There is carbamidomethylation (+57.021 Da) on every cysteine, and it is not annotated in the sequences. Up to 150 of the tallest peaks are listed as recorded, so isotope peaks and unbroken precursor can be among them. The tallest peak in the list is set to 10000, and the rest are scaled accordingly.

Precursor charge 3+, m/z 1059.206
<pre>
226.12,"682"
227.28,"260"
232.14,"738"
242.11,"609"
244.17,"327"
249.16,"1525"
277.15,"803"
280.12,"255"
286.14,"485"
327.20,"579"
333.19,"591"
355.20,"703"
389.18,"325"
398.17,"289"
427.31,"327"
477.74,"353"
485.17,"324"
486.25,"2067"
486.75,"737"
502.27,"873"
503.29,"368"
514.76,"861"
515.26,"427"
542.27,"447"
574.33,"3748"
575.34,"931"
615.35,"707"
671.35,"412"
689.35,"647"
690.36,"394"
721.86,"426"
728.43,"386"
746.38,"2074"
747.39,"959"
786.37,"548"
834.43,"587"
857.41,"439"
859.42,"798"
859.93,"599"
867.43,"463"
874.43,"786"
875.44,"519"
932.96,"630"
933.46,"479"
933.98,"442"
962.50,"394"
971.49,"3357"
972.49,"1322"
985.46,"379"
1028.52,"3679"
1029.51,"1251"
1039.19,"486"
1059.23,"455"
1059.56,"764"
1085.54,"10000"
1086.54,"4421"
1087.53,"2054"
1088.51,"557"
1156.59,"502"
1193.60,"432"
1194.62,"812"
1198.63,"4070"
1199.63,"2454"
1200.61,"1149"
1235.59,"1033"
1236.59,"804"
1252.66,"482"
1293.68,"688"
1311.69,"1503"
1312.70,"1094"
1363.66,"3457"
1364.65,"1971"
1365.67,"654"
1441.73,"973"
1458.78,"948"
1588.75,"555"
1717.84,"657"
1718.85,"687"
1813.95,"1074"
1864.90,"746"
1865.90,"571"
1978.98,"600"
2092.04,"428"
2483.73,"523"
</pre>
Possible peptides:
1. YLSDETIYHIQPSGLFIIGGPQGDAGLTGR, 0.99
Modified residues: none
Chemical formula: C143H219N37O45
Calculated mass: 3174.5986 Da
Bonds covered: 17 of 29
Taxon: Gibberella zeae
Measured neutral mass: 3174.596 Da
Labelled peaks:
| m/z | ion |
|---|---|
| 232.14 | y2 |
| 333.19 | y3 |
| 503.29 | y5 |
| 574.33 | y6 |
| 689.35 | y7 |
| 746.38 | y8 |
| 874.43 | y9 |
| 971.49 | y10 |
| 486.25 | y10^2 |
| 1028.52 | y11 |
| 514.76 | y11^2 |
| 1085.54 | y12 |
| 1198.63 | y13 |
| 1311.69 | y14 |
| 1458.78 | y15 |
| 277.15 | b2 |
| 985.46 | b8 |
| 1235.59 | b10 |
| 1363.66 | b11 |
| 1717.84 | b15 |
| 859.42 | b15^2 |
| 1864.90 | b16 |
| 932.96 | b16^2 |
| 671.35 | y7-H2O |
| 857.41 | y9-NH3 |
| 477.74 | y10-NH3^2 |
| 1293.68 | y14-H2O |
| 1441.73 | y15-NH3 |
| 962.50 | y20-NH3^2 |
| 721.86 | b12-H2O^2 |
| 249.16 | a2 |
| 226.12 | int QP |
| 242.11 | int PSG |
| 355.20 | int PSGL |
| 398.17 | int PQGD |
| 502.27 | int PSGLF |
| 515.26 | int TIYH |
| 542.27 | int YHIQ |
| 615.35 | int PSGLFI |
| 486.75 | y10^2 isotope |
| 575.34 | y6 isotope |
| 747.39 | y8 isotope |
| 859.93 | b15^2 isotope |
| 933.46 | b16^2 isotope |
| 972.49 | y10 isotope |
| 1029.51 | y11 isotope |
| 1086.54 | y12 isotope |
| 1087.53 | y12 2nd isotope |
| 1199.63 | y13 isotope |
| 1236.59 | b10 isotope |
| 1312.70 | y14 isotope |
| 1364.65 | b11 isotope |
| 1718.85 | b15 isotope |
| 1865.90 | b16 isotope |

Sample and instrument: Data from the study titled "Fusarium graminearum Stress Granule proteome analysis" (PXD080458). The origin of the sample is Fusarium graminearum. Recorded for this sample: extract: stress granule-enriched fraction. The proteins were cleaved with trypsin. The instrument was Q Exactive.